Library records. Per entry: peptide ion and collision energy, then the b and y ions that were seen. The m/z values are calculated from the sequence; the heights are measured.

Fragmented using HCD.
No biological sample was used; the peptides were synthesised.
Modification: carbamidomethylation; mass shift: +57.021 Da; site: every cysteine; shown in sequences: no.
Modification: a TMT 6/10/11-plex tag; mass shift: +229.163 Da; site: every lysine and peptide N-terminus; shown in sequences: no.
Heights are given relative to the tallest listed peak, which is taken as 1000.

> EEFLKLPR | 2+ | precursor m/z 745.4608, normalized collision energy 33
175.119;380 = y_1
272.172;670 = y_2
359.213;650 = b_1
385.256;410 = y_3
488.255;730 = b_2
501.837;490 = y_6^2+
553.337;340 = b_5^2+
609.879;1000 = b_6^2+
635.324;450 = b_3
658.405;370 = b_7^2+
742.514;290 = y_4
748.408;300 = b_4
855.598;300 = y_5
1002.666;530 = y_6
1105.666;270 = b_5
1131.709;910 = y_7
1218.750;370 = b_6

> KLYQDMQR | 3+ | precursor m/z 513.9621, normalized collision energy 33
175.119;480 = y_1
294.218;150 = b_1^2+
303.178;30 = y_2
350.760;110 = b_2^2+
432.291;150 = b_3^2+
434.218;400 = y_3
496.321;100 = b_4^2+
553.834;1000 = b_5^2+
619.354;220 = b_6^2+
677.304;50 = y_5
683.384;210 = b_7^2+
840.367;70 = y_6
953.451;60 = y_7

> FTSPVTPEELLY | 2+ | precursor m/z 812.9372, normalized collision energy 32
182.081;20 = y_1
295.165;40 = y_2
377.239;10 = b_1
478.286;10 = b_2
565.318;80 = b_3
761.440;250 = b_5
763.387;20 = y_6
862.487;1000 = b_6
1088.583;60 = b_8
1217.625;240 = b_9
1330.709;100 = b_10

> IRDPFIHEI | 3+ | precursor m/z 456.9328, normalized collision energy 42
132.102;200 = y_1
250.181;200 = b_2^2+
307.695;740 = b_3^2+
343.254;350 = b_1
356.221;220 = b_4^2+
398.203;110 = y_3
429.755;1000 = b_5^2+
486.297;340 = b_6^2+
499.355;90 = b_2
554.827;50 = b_7^2+
614.382;210 = b_3
711.435;40 = b_4
858.503;420 = b_5
971.588;130 = b_6

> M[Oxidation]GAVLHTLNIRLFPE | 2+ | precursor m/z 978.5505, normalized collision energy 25
245.113;80 = y_2
377.206;100 = b_1
434.227;60 = b_2
505.266;100 = y_4
604.333;220 = b_4
661.367;80 = y_5
717.417;220 = b_5
726.421;190 = y_12^2+
774.451;110 = y_6
782.963;100 = b_12^2+
854.476;110 = b_6
856.498;1000 = b_13^2+
888.494;90 = y_7
905.024;160 = b_14^2+
1001.578;70 = y_8
1102.625;120 = y_9
1239.684;150 = y_10
1352.769;120 = y_11

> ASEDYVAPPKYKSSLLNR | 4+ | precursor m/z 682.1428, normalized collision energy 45
175.119;150 = y_1
289.162;20 = y_2
301.207;90 = b_1
388.239;60 = b_2
402.246;20 = y_3
515.330;20 = y_4
517.282;100 = b_3
555.347;20 = y_10^3+
587.698;50 = y_11^3+
602.362;20 = y_5
605.361;10 = y_8^2+
632.309;1000 = b_4
689.394;40 = y_6
783.990;10 = y_9^2+
795.372;390 = b_5
832.517;80 = y_10^2+
881.043;70 = y_11^2+
894.441;110 = b_6
916.562;20 = y_12^2+
965.478;50 = b_7
1046.652;10 = y_7
1209.715;20 = y_8